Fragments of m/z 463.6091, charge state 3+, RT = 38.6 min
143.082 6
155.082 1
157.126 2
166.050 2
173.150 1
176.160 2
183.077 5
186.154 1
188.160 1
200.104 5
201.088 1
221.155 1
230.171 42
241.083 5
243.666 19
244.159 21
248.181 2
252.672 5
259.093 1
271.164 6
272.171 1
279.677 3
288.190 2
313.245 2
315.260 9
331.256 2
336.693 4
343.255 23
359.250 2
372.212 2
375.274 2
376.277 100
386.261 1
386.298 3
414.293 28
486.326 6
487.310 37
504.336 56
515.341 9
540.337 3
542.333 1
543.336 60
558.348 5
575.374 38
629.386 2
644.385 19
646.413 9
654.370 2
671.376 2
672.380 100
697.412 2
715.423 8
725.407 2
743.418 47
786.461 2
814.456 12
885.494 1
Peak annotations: 376.277 = y1 +K(+229.16); 504.336 = y2 +Q; 252.672 = y2(2+); 575.374 = y3 +A; 288.190 = y3(2+); 646.413 = y4 +A; 343.255 = b1 +(+229.16)-L; 414.293 = b2 +A; 543.336 = b3 +E; 672.380 = b4 +E; 743.418 = b5 +A; 814.456 = b6 +A; 885.494 = b7 +A; 359.250 = y1-NH3; 486.326 = y2-H2O; 487.310 = y2-NH3; 244.159 = y2-NH3(2+); 558.348 = y3-NH3; 279.677 = y3-NH3(2+); 629.386 = y4-NH3; 654.370 = b4-H2O; 725.407 = b5-H2O; 315.260 = a1; 386.298 = a2; 515.341 = a3; 644.385 = a4; 715.423 = a5; 786.461 = a6; 143.082 = int(AA); 183.077 = int(AE-H2O); 200.104 = int(AQ); 201.088 = int(AE); 241.083 = int(EE-H2O); 259.093 = int(EE); 230.171 = tag ion
Putative peptide: (+229.16)-LAEEAAAQK(+229.16)
Reliability: 0.99
Chemical formula: C55[13C]8H107N13[15N]2O19 | Precursor mass error: -1.6 ppm | Intensity explained: 92% | Bond coverage: 8 of 8 | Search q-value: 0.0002 | Measured neutral mass: 1387.805 Da | Order not shown by the fragments: none

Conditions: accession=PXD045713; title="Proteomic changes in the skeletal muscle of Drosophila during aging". The origin of the sample is Drosophila melanogaster. Sample conditions: run type: fraction series; strain: w1118; material: thorax (skeletal muscle), male; mixed conditions: age 1 week and 8 weeks; fraction: 10. Proteins were cut into peptides with trypsin. Peptides were fragmented with HCD and the spectra were recorded on Orbitrap Fusion.